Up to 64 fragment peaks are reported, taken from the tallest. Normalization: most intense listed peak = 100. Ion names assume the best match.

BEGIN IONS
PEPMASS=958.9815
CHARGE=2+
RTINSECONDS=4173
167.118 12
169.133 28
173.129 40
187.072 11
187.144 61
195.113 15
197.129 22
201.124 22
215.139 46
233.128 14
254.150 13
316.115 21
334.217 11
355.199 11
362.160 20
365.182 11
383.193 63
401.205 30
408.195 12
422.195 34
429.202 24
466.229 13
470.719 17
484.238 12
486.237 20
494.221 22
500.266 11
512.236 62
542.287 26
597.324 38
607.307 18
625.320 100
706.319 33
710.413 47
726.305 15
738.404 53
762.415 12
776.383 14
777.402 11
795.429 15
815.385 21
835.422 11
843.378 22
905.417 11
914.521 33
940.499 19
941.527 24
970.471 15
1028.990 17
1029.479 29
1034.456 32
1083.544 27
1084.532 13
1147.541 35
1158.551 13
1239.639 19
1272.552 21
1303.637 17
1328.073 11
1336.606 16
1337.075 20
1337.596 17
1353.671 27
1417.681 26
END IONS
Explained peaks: y_6 (776.38), y_7 (905.42), y_8 (1034.46), y_9 (1147.54), y_11 (1303.64), b_2 (215.14), b_4 (401.21), b_5 (500.27), b_13 (1417.68), y_9-CH4SO (1083.54), y_11-CH4SO (1239.64), y_12-CH4SO (1353.67), y_15-NH3²⁺ (843.38), b_2-H2O (197.13), b_4-H2O (383.19), a_2 (187.14)
Interpretation: TLADVNGVIEEEFTM[+15.9949]AR[+6.0201] (very likely)
Formula: C75[13C]6H131N21O30S; Theoretical neutral mass: 1915.9293 Da; Mass error: +10.0 ppm; Matched intensity: 30%; Bond coverage: 9 of 16; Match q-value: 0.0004; Protein match: Kinesin heavy chain isoform 5C (KIF5C, O60282); Measured neutral mass: 1915.948 Da; Order not fixed by the main ion series: T1-L2, A3-D4, G7-V8, E12-F13, T14-R17

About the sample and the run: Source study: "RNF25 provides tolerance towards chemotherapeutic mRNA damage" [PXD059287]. The sample material stems from Homo sapiens. Experimental condition: strain: HAP1; material: cells; dose: 5 µM; time: 4 hours; extract: diGly (ubiquitin remnant) peptide enrichment. Proteolysis was carried out with trypsin. For these measurements the instrument was Q Exactive Plus and fragmentation was done by HCD.